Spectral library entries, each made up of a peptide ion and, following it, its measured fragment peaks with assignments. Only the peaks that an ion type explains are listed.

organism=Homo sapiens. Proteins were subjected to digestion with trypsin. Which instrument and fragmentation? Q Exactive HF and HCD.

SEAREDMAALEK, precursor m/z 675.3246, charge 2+
129.102	82	y1-H2O
130.086	49	y1-NH3
143.082	5	int(AA)
147.113	57	y1
189.087	6	a2
215.139	7	int(LE-CO)
217.082	10	b2
243.134	7	int(LE)
258.145	49	y2-H2O
274.120	4	int(MAA)
276.155	45	y2
389.239	22	y3
460.277	6	y4
567.284	12	y10++
662.355	7	y6
688.293	26	b6
819.325	17	b7
890.367	28	b8
933.409	17	a9
961.404	100	b9
1046.495	25	a10
1074.488	49	b10
1175.530	17	a11
1203.531	35	b11
How sure: very high

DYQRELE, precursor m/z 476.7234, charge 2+
130.050	100	y1-H2O
148.061	66	y1
243.135	6	y2-H2O
261.145	5	y2
546.288	20	y4
563.258	13	b4
577.272	11	int(YQRE)
664.306	32	a5
674.290	9	b5-H2O
692.299	46	b5
777.390	21	a6
805.382	6	b6
819.399	6	y6-H2O
837.410	6	y6
How sure: very high

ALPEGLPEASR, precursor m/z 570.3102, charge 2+
157.134	26	a2
175.119	11	y1
185.129	9	b2
284.124	52	int(PEG)
333.188	7	y3
397.209	16	int(LPEG)
542.257	8	y5-NH3
559.284	100	y5
729.390	56	y7
858.431	21	y8
955.484	30	y9
How sure: very high

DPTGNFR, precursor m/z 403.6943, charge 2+
120.081	17	F immonium
158.092	9	y1-NH3
171.113	10	int(PT-CO)
175.119	26	y1
181.097	4	int(PT-H2O)
185.092	60	a2
195.076	10	b2-H2O
199.108	6	int(PT)
213.087	23	b2
296.125	4	b3-H2O
305.161	7	y2-NH3
322.187	15	y2
346.180	8	y6++
419.204	9	y3-NH3
436.229	12	y3
476.226	8	y4-NH3
493.252	85	y4
576.288	11	y5-H2O
594.300	100	y5
691.355	8	y6
How sure: very high

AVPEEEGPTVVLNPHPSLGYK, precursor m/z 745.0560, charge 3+
129.102	33	y1-H2O
130.087	11	y1-NH3
136.076	24	Y immonium
143.118	51	a2
147.113	23	y1
171.113	26	b2
327.202	10	int(VLN)
355.198	8	int(GPTV)
356.144	53	int(PEE)
367.198	16	y3
397.243	9	int(PTVV)
485.188	28	int(PEEE)
542.209	13	int(PEEEG)
567.316	10	y5
664.366	100	y6
801.427	31	y7
898.480	99	y8
1012.521	30	y9
1125.602	39	y10
1224.674	40	y11
1323.745	15	y12
1521.855	8	y14
How sure: very high